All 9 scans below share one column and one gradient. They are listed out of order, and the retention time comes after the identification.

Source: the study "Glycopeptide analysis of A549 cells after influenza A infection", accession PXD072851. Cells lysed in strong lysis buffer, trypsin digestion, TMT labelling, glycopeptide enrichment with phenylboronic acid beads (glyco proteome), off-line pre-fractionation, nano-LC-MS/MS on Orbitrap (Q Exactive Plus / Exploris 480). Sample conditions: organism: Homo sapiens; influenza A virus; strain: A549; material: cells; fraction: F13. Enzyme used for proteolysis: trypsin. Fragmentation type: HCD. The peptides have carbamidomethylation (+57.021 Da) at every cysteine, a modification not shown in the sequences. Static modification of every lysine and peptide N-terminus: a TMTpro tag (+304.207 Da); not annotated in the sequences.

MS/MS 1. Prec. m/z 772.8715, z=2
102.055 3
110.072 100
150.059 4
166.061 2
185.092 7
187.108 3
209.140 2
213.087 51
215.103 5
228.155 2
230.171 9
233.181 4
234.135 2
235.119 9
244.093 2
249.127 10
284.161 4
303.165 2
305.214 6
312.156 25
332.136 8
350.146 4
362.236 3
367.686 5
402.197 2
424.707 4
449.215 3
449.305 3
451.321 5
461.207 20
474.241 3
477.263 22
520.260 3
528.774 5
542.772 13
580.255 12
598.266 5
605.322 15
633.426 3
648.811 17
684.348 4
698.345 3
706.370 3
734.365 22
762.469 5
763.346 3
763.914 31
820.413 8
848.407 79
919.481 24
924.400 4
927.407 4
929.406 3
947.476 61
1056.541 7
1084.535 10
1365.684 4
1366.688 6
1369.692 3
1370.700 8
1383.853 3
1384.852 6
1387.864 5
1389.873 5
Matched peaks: E immonium = 102.055, H immonium = 110.072, y1 = 150.059, PD-CO internal = 185.092, DV-CO internal = 187.108, PD internal = 213.087, DV internal = 215.103, HP internal = 235.119, DQ internal = 244.093, y2 = 249.127, whole tag = 305.214, PDV internal = 312.156, HPD internal = 350.146, b1 = 362.236, VHPD internal = 449.215, y4 = 461.207, b2 = 477.263, b7^2+ = 542.772, y5-H2O = 580.255, y5 = 598.266, b3 = 605.322, b9^2+ = 648.811, b10^2+ = 698.345, a4 = 706.370, b4 = 734.365, a5 = 820.413, b5 = 848.407, a6 = 919.481, b6 = 947.476, a7 = 1056.541, b7 = 1084.535
Rank 1: GDQENVHPDVM
Conf.: 0.99
tR = 35.4 min

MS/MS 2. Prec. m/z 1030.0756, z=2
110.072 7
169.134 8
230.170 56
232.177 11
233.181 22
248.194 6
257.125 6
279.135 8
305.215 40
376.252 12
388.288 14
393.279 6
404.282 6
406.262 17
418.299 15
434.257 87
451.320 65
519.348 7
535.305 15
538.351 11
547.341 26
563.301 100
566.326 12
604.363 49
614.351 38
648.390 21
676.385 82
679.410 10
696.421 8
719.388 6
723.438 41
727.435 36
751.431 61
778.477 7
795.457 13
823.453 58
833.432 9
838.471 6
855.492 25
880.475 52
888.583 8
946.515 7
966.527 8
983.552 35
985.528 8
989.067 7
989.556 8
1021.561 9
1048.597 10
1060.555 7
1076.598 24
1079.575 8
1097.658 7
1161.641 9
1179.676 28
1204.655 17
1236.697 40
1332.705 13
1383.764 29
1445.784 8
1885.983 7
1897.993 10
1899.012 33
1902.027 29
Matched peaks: QQ internal = 257.125, whole tag = 305.215, a1 = 406.262, b1 = 434.257, y1 = 451.320, a2 = 535.305, b2 = 563.301, PVQQI internal = 566.326, y2 = 614.351, a3 = 648.390, b3 = 676.385, y3 = 727.435, a4 = 795.457, b4 = 823.453, y4-NH3 = 838.471, y4 = 855.492, b5 = 880.475, y5-NH3 = 966.527, y5 = 983.552, precursor-NH3^2+ = 1021.561, a7 = 1048.597, b7 = 1076.598, y7 = 1179.676, b8 = 1204.655, y8 = 1236.697, b9 = 1332.705, y9 = 1383.764
Rank 1: EEIFGPVQQIM[Dioxidation]K
Conf.: 0.90
tR = 90.9 min

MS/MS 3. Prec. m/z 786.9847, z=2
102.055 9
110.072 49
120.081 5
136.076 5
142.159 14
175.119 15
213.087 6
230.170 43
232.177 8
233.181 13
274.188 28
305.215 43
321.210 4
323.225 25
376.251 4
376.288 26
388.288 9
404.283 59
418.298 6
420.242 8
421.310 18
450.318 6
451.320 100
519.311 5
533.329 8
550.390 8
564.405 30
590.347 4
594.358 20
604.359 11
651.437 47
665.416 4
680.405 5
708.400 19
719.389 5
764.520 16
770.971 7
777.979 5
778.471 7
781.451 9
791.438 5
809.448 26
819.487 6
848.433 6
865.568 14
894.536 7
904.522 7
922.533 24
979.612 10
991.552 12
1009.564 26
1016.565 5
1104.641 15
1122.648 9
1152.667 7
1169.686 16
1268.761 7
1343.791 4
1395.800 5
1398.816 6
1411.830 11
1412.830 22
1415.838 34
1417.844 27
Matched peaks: whole tag = 305.215, a1 = 376.288, b1 = 404.283, y1 = 451.320, y2 = 564.405, b2 = 594.358, y3 = 651.437, a3 = 680.405, b3 = 708.400, y4 = 764.520, precursor-H2O^2+ = 777.979, precursor-NH3^2+ = 778.471, a4 = 781.451, b4-H2O = 791.438, b4 = 809.448, y5 = 865.568, a5 = 894.536, b5-H2O = 904.522, b5 = 922.533, y6 = 979.612, b6-H2O = 991.552, b6 = 1009.564, b7-H2O = 1104.641, b7 = 1122.648, y7-NH3 = 1152.667, y7 = 1169.686
Rank 1: VW[Trp->Kynurenin]NTLSIK
Conf.: 0.90
tR = 84.5 min

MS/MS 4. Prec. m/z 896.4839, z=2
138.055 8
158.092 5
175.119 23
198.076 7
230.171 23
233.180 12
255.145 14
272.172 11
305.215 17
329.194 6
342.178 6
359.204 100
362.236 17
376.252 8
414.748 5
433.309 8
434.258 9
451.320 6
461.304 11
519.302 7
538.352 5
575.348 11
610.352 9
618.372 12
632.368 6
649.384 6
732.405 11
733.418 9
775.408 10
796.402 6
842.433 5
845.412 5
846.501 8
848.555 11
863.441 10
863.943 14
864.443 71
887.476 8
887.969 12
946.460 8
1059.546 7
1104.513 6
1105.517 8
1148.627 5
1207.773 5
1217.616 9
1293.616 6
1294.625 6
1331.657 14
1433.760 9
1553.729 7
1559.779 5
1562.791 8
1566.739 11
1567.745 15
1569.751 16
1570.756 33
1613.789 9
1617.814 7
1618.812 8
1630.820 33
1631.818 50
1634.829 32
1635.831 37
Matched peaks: y1-NH3 = 158.092, y1 = 175.119, y2-NH3 = 255.145, y2 = 272.172, whole tag = 305.215, y3-NH3 = 342.178, y3 = 359.204, b1 = 362.236, a2 = 433.309, b2 = 461.304, b3 = 575.348, b4 = 632.368, b5 = 733.418, y8 = 845.412, b6 = 846.501, precursor-H2O^2+ = 887.476, precursor-NH3^2+ = 887.969, y9 = 946.460, y10 = 1059.546, b9 = 1148.627, y12 = 1217.616, y13 = 1331.657, b12 = 1433.760
Rank 1: GVNGTLTSNVADSPR
Conf.: 0.99
tR = 41.0 min

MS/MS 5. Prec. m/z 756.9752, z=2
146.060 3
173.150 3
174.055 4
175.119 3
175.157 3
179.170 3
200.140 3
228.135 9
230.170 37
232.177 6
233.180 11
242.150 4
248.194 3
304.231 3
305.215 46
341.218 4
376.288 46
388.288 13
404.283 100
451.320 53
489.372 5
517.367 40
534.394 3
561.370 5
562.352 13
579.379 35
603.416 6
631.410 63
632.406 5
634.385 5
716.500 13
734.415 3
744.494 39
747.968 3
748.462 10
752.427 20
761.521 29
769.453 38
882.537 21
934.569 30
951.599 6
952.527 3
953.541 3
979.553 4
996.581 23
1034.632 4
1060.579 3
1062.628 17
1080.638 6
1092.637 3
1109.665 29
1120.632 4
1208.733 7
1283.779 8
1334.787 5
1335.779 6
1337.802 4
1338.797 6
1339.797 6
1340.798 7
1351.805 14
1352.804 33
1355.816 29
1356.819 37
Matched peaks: LN-CO internal = 200.140, LN internal = 228.135, whole tag = 305.215, LNL internal = 341.218, a1 = 376.288, b1 = 404.283, y1 = 451.320, a2 = 489.372, b2 = 517.367, y2-H2O = 561.370, y2-NH3 = 562.352, y2 = 579.379, a3 = 603.416, b3 = 631.410, a4 = 716.500, b4 = 744.494, precursor-H2O^2+ = 747.968, precursor-NH3^2+ = 748.462, y3-NH3 = 752.427, y3 = 769.453, y4 = 882.537, b5 = 934.569, y5-NH3 = 979.553, y5 = 996.581, a6 = 1034.632, b6 = 1062.628, y6-NH3 = 1092.637, y6 = 1109.665
Rank 1: VLNLW[Trp->Kynurenin]QK
Conf.: 0.90
tR = 94.9 min

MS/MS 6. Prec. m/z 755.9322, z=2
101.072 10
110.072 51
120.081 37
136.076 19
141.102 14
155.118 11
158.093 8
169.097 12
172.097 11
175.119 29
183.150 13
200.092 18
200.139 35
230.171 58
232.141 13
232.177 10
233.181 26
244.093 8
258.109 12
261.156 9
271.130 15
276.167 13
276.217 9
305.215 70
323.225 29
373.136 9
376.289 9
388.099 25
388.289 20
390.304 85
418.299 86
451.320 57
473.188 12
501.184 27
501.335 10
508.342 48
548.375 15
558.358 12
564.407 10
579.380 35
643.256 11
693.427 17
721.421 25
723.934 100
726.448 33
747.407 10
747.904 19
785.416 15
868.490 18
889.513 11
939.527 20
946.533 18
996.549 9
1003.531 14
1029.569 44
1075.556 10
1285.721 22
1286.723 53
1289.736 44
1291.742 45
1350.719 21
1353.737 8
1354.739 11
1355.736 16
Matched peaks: F immonium = 120.081, Y immonium = 136.076, whole tag = 305.215, a1 = 390.304, b1 = 418.299, y1 = 451.320, b2-CH4SO = 501.335, y2 = 508.342, b3-CH4SO = 558.358, y3 = 579.380, b4-CH4SO = 721.421, precursor-CH4SO^2+ = 723.934, y4 = 726.448, b4 = 785.416, b5-CH4SO = 868.490, y5 = 889.513, b6-CH4SO = 939.527, y6 = 946.533, b7-CH4SO = 996.549, b6 = 1003.531, y7-CH4SO = 1029.569
Rank 1: IM[Oxidation]GYFAGK
Conf.: 0.99
tR = 93.1 min

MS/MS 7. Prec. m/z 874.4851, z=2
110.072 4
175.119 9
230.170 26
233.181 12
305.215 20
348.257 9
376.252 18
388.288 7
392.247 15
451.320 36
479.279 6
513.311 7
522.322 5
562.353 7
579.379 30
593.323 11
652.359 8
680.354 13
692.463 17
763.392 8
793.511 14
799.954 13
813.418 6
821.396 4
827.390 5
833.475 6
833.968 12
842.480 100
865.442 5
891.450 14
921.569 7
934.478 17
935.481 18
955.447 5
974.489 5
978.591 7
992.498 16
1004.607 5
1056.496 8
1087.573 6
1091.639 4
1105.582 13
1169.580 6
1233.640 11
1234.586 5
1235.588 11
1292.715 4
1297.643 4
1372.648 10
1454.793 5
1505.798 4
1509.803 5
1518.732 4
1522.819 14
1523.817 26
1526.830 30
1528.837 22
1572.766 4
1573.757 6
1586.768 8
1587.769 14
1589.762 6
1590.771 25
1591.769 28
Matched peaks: whole tag = 305.215, b1 = 392.247, y1 = 451.320, b2 = 479.279, y2-NH3 = 562.353, y2 = 579.379, b3 = 593.323, a4 = 652.359, b4 = 680.354, y3 = 692.463, b5-CH4SO = 763.392, y4 = 793.511, b5 = 827.390, precursor-CH4SO^2+ = 842.480, b6-CH4SO = 891.450, y5 = 921.569, b6 = 955.447, b7-CH4SO = 992.498, y6-CH4SO = 1004.607, b7 = 1056.496, y7-CH4SO = 1091.639, b8-CH4SO = 1105.582, b8 = 1169.580, b9-CH4SO = 1233.640, y9-CH4SO = 1292.715, b9 = 1297.643
Rank 1: SSNSM[Oxidation]QTIQK
Conf.: 0.90
tR = 24.2 min

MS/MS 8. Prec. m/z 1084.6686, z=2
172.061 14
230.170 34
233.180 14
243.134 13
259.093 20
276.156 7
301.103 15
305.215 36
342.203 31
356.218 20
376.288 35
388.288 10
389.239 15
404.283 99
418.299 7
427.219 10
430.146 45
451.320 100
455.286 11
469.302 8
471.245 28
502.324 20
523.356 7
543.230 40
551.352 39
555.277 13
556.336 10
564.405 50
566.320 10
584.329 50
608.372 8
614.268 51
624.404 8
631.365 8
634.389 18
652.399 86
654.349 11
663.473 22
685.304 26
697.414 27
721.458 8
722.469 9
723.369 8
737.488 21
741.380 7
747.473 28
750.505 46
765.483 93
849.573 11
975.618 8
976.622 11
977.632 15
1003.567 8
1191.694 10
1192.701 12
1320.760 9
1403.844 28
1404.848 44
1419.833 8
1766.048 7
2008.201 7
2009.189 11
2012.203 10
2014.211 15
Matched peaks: whole tag = 305.215, a1 = 376.288, b1 = 404.283, PLTD internal = 427.219, y1 = 451.320, a2 = 523.356, b2 = 551.352, PLTDQ internal = 555.277, y2 = 564.405, a3 = 624.404, b3-H2O = 634.389, b3 = 652.399, PLTDQV internal = 654.349, y3 = 663.473, a4 = 737.488, b4-H2O = 747.473, y4 = 750.505, b4 = 765.483, y5 = 849.573, b6 = 975.618, y6 = 977.632, b8 = 1191.694, b8 iso1 = 1192.701, y10 = 1403.844, y10 iso1 = 1404.848
Rank 1: VFTLPLTDQVSVIK
Conf.: 0.99
tR = 114.6 min

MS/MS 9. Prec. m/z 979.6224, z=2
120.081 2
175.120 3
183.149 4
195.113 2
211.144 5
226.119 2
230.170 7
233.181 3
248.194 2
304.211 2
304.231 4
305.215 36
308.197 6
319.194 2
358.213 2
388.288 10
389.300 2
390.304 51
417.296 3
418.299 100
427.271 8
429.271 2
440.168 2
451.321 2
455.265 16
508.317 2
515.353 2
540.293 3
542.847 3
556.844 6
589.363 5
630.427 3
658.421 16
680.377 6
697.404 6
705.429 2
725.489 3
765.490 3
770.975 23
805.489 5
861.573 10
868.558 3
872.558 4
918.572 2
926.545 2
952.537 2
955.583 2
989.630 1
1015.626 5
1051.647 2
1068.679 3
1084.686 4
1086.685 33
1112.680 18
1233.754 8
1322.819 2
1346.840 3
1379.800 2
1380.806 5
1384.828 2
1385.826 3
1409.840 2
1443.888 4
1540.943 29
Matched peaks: F immonium = 120.081, PL-CO internal = 183.149, PP internal = 195.113, PL internal = 211.144, PQ internal = 226.119, whole tag = 305.215, PPL internal = 308.197, PLF internal = 358.213, a1 = 390.304, b1 = 418.299, y4 = 429.271, PPLF internal = 455.265, b2 = 515.353, PQK internal = 658.421, PPLFPQ internal = 680.377, b4 = 725.489, b8^2+ = 765.490, y11^2+ = 770.975, FPQK internal = 805.489, y5 = 861.573, PQKPL internal = 868.558, b5 = 872.558, y6 = 989.630, PLFPQK internal = 1015.626, y7-H2O = 1068.679, y7 = 1086.685, y8 = 1233.754, y9 = 1346.840, y10 = 1443.888, y11 = 1540.943
Rank 1: IPPLFPQKPLSL
Conf.: 0.99
tR = 115.8 min